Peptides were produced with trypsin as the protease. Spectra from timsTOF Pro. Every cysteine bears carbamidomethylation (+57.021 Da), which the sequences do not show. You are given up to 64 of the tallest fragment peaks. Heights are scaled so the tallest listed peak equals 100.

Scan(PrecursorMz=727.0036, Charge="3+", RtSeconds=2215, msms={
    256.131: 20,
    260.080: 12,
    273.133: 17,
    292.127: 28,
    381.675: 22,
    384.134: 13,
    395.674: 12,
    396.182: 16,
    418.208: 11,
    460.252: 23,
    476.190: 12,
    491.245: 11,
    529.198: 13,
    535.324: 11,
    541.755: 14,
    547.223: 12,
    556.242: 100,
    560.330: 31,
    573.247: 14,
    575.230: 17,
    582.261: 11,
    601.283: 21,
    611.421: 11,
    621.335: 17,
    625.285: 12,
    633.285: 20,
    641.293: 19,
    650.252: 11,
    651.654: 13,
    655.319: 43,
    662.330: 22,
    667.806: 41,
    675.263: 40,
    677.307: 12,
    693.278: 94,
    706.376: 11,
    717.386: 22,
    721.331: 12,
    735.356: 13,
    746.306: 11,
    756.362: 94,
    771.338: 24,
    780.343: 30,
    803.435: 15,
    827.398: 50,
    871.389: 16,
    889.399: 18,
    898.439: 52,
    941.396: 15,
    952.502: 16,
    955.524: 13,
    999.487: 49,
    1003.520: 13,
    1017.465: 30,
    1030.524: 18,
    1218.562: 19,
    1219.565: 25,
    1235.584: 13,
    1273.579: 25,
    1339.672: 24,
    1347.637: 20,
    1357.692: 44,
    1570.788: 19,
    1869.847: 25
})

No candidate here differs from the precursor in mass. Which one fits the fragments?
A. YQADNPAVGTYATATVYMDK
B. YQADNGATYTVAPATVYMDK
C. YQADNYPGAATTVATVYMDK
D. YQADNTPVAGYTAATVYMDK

Answer: D

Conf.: 99%
Peak annotations:
| m/z | ion |
|---|---|
| 292.127 | b2 |
| 491.245 | y9-H2O 2+ |
| 556.242 | y4 |
| 601.283 | y11-H2O 2+ |
| 655.319 | y5 |
| 675.263 | b6-H2O |
| 693.278 | b6 |
| 721.331 | prec-NH3 3+ |
| 735.356 | y14-NH3 2+ |
| 756.362 | y6 |
| 827.398 | y7 |
| 871.389 | b8-H2O |
| 889.399 | b8 |
| 898.439 | y8 |
| 999.487 | y9 |
| 1017.465 | b10 |
| 1219.565 | y11 |
| 1273.579 | y12-NH3 |
| 1869.847 | y18-H2O |